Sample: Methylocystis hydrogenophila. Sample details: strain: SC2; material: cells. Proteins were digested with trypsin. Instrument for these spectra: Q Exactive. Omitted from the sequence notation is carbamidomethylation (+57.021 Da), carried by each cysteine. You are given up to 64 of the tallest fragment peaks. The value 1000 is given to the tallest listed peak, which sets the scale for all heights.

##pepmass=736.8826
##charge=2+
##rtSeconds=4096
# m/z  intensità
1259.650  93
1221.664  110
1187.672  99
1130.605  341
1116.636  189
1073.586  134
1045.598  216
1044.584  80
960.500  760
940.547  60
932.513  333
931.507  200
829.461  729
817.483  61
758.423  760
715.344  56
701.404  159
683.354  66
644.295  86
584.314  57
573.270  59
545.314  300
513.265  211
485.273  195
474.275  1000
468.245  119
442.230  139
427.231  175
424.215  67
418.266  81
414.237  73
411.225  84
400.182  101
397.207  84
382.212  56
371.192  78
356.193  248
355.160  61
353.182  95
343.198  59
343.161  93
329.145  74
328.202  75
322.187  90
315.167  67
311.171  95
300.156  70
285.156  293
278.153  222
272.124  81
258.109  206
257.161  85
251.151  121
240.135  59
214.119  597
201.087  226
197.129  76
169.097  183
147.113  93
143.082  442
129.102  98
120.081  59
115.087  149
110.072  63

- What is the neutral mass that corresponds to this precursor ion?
  From (m/z − 1.00728) × 2 we get 1471.751 Da.

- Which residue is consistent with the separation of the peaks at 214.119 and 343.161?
  Observed difference: 129.042. Matching residue: glutamate (E). Residue mass: 129.043.

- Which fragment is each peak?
  * 147.113 = y1 +K
* 278.153 = y2 +M
* 474.275 = y4 +PV
* 545.314 = y5 +A
* 701.404 = y7 +GV
* 758.423 = y8 +G
* 829.461 = y9 +A
* 960.500 = y10 +M
* 1073.586 = y11 +L
* 1130.605 = y12 +G
* 1259.650 = y13 +E
* 143.082 = b2 +AA
* 214.119 = b3 +A
* 343.161 = b4 +E
* 400.182 = b5 +G
* 513.265 = b6 +L
* 715.344 = b8 +MA
* 129.102 = y1-H2O
* 115.087 = a2
* 315.167 = a4
* 485.273 = a6
* 169.097 = int. AP
* 197.129 = int. PV
* 201.087 = int. AE
* 258.109 = int. AEG
* 272.124 = int. AAE
* 300.156 = int. EGL
* 329.145 = int. AAEG
* 371.192 = int. AEGL

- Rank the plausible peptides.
  AAAEGLMAGGVAPVMK (very high)
Likely co-fragmented peptide: AAAAAAIDAVIDGITK/2 at m/z 735.91, with b4 285.156, b5 356.193, y4 418.266, b6 427.231, y9 931.507